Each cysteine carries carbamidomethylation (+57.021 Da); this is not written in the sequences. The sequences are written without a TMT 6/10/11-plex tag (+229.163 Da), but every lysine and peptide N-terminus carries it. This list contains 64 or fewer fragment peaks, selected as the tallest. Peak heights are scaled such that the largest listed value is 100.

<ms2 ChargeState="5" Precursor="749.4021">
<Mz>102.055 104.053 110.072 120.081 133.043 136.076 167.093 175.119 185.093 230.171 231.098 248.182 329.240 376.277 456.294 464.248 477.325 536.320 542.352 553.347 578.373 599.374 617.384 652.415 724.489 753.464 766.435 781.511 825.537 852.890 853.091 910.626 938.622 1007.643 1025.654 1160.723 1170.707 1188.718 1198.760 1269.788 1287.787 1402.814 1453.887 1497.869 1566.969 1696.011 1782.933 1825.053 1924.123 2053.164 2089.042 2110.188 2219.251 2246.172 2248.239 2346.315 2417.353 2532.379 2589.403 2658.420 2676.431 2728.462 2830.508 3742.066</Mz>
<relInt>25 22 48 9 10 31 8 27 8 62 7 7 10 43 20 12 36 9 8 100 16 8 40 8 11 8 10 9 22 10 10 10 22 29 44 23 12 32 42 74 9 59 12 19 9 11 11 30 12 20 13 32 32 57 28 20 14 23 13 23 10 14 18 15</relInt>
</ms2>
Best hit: VLGGLGKDAPSLEEVEGHVADGSATEMGTTK
Posterior probability: 99%
Mods: only the fixed ones
Error: +1.0 ppm
Explained intensity: 48%
Bonds covered: 19 of 30
From protein: Condensin complex subunit 2 (NCAPH, Q15003)
Residues: 179-209
Observed mass: 3741.974 Da
Order taken from the database: L2-D8, P10-S11, H18-V19, A24-E26, M27-G28
Peak identities: imm E at 102.055, imm M at 104.053, imm H at 110.072, int. PS at 185.093, whole tag at 230.171, int. TE at 231.098, b1 at 329.240, y1 at 376.277, y2 at 477.325, y3 at 578.373, y4-H2O at 617.384, y5 at 766.435, b8 at 1198.760, b9 at 1269.788, b11 at 1453.887, b12 at 1566.969, b13 at 1696.011, b14 at 1825.053, b15 at 1924.123, b16 at 2053.164, b17 at 2110.188, b19 at 2346.315, b20 at 2417.353, b21 at 2532.379, b22 at 2589.403, b23-H2O at 2658.420, b23 at 2676.431, b25-H2O at 2830.508

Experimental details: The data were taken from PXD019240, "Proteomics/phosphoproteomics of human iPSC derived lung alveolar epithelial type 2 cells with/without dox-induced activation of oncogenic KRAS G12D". The sample was obtained from Homo sapiens. Experimental condition: strain: iPSC line with NKX2-1 GFP and SFTPC tdTomato reporters; material: iPSC-derived alveolar epithelial type 2 cells; genotype: doxycycline-inducible KRAS G12D in AAVS1; extract: whole proteome; tmt mix: doxycycline vs vehicle. The protein sample was treated with trypsin for digestion. Spectrometer: Q Exactive HF-X. Fragment peaks have been charge-reduced to 1+ wherever their charge could be determined.